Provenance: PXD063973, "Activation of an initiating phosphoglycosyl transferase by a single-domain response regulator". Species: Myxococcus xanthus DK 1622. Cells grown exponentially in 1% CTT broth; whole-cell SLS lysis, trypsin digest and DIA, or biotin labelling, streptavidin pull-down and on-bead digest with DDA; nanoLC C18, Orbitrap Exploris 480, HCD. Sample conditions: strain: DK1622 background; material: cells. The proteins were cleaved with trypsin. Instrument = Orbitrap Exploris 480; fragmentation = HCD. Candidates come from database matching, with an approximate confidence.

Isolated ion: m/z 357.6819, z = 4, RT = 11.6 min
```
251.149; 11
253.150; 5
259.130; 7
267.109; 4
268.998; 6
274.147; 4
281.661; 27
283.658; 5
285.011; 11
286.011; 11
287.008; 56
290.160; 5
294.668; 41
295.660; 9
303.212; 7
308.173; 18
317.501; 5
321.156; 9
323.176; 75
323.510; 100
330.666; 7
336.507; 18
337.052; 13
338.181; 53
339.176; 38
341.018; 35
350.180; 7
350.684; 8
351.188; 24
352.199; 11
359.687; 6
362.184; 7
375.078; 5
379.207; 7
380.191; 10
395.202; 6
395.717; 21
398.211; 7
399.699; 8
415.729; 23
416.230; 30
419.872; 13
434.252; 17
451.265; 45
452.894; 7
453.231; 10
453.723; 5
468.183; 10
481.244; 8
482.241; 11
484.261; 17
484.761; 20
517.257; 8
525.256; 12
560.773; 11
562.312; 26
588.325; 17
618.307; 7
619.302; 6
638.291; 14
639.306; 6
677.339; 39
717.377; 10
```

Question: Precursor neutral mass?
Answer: 1426.698 Da, calculated as (m/z − 1.00728) × 4.

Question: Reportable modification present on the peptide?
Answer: None to report.

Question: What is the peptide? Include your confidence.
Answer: AVHASGDLDGAMKR - 0.99

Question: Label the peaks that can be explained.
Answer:
ion	m/z
y4++	253.150
y5++	281.661
b3-H2O	290.160
y2	303.212
b3	308.173
y6-NH3++	330.666
y6++	339.176
b4	379.207
internal VHAS	395.202
y7++	395.717
y12+++	419.872
y3	434.252
y13+++	452.894
y8++	453.231
y10++	525.256
y11++	560.773
y5	562.312
b13-H2O++	618.307
b7	638.291
y6	677.339
Likely also present: THLEHIYR/3 at m/z 356.86, with y2 338.181, b3 352.199, y3 451.265, b4 481.244, y4 588.325